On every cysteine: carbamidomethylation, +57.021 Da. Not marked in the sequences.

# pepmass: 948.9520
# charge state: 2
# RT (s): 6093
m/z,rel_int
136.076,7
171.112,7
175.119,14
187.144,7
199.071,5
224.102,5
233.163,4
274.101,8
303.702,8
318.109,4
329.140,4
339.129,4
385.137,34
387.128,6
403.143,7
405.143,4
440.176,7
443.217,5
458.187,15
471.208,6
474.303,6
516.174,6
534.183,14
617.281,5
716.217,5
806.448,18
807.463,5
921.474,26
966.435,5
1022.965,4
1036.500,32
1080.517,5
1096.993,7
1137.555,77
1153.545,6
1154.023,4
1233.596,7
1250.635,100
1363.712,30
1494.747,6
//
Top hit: ESADMILTDDNFASIVR
Posterior probability: 0.99
Mods: none | Formula: C80H129N21O30S | Calculated monoisotopic mass: 1895.8935 Da | Precursor error: -2.1 ppm | Intensity explained: 75% | Bond coverage: 9 of 16 | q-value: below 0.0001 | Protein match: Cation-transporting P-type ATPase (IGS65_000915, A0AAX1K2Q8) | Location: 684-700 | Species: Streptococcus mutans
Interpreted peaks: 175.119 y1 | 199.071 b2-H2O | 274.101 internal SAD | 318.109 internal ADM | 385.137 b4-H2O | 403.143 b4 | 405.143 internal SADM | 474.303 y4 | 516.174 b5-H2O | 534.183 b5 | 806.448 y7 | 921.474 y8 | 1036.500 y9 | 1137.555 y10 | 1233.596 y11-NH3 | 1250.635 y11 | 1363.712 y12 | 1494.747 y13

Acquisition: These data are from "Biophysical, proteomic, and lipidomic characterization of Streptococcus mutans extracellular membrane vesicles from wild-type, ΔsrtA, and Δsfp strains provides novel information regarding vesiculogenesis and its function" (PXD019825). Organism: Streptococcus mutans serotype C. Sample details: material: cytoplasmic membrane; medium: Terleckyj defined medium; genotype: sfp deletion. The protein sample was treated with trypsin for digestion. The measurements were made on Q Exactive HF.